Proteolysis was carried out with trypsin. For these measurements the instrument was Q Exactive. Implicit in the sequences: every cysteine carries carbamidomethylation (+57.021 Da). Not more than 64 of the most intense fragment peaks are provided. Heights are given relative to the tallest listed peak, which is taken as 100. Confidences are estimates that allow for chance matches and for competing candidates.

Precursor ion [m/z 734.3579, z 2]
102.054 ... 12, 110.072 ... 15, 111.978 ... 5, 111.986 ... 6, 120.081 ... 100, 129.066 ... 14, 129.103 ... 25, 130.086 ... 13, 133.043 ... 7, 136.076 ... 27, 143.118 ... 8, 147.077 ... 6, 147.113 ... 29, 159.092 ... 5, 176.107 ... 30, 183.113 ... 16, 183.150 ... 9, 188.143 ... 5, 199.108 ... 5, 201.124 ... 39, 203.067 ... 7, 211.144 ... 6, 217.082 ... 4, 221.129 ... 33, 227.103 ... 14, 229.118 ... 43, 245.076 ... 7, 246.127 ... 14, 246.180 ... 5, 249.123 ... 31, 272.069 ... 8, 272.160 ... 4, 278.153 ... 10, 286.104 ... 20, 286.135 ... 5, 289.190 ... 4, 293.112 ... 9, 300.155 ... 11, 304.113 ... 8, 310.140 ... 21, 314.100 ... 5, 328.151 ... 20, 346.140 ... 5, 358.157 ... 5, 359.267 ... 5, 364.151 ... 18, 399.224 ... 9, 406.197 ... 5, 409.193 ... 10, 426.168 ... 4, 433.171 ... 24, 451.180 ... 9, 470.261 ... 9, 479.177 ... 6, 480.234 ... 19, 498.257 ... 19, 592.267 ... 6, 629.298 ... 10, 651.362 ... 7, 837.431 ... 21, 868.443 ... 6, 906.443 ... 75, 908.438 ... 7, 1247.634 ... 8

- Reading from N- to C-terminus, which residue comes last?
  The residue is lysine (K).

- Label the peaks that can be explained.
  147.113: y1 +K | 246.180: y2 +V | 359.267: y3 +L | 651.362: y5 +YE | 837.431: y7 +DA | 229.118: b2 +LD | 358.157: b3 +E | 129.103: y1-H2O | 130.086: y1-NH3 | 201.124: a2 | 300.155: int(IDA) | 346.140: int(AYE-H2O) | 364.151: int(AYE) | 406.197: int(YEL) | 479.177: int(DAYE) | 102.054: immonium E | 133.043: immonium C(cam) | 136.076: immonium Y

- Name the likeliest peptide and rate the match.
  LDECIDAYELVK, 0.99